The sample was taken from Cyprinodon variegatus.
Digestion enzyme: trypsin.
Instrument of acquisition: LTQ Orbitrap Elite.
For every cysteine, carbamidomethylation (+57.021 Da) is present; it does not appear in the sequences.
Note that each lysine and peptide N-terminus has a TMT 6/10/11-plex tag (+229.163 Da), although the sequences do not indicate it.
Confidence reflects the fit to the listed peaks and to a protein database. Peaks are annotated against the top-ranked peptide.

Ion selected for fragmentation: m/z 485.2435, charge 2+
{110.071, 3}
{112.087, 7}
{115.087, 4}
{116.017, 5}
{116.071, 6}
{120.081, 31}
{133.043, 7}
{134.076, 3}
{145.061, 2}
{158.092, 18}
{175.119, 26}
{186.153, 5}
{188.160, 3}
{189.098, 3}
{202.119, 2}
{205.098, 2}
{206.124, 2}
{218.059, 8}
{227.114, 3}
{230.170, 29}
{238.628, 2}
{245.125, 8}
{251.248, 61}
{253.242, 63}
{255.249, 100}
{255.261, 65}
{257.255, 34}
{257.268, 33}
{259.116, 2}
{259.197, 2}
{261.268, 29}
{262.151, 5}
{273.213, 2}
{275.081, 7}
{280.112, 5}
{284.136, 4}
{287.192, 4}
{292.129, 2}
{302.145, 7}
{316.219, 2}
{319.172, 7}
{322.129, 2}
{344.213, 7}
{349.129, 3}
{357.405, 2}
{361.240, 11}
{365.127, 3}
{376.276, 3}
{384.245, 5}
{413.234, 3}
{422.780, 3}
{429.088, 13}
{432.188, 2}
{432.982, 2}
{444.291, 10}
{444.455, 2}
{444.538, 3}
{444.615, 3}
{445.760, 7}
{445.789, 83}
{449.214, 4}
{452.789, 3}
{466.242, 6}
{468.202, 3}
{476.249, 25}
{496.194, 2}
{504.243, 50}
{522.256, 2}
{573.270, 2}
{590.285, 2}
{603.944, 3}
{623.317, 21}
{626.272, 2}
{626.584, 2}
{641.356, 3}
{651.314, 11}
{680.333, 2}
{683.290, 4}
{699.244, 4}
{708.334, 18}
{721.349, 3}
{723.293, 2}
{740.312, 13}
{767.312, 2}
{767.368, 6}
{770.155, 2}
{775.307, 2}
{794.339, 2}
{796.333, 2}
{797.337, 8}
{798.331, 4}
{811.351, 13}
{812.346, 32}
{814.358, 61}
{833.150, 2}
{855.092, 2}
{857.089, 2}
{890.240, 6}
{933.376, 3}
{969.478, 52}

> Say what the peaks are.
175.119 is y1, 262.151 is y2, 319.172 is y3, 466.242 is y4, 626.272 is y5, 683.290 is y6, 287.192 is b1, 344.213 is b2, 504.243 is b3, 651.314 is b4, 708.334 is b5, 158.092 is y1-NH3, 245.125 is y2-NH3, 302.145 is y3-NH3, 449.214 is y4-NH3, 259.197 is a1, 316.219 is a2, 476.249 is a3, 623.317 is a4, 969.478 is p, 292.129 is internal FGS, 365.127 is internal GCF, 112.087 is imm R-NH3, 120.081 is imm F, 133.043 is imm C(cam), 230.170 is tag ion

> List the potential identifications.
1. GGCFGSR, confident, 99%

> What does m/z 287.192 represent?
Ion b1 is the peak at m/z 287.192: the first residue (G), charge 1+.

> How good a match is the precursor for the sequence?
We calculate m/z 485.2423, so the error is +2.4 ppm.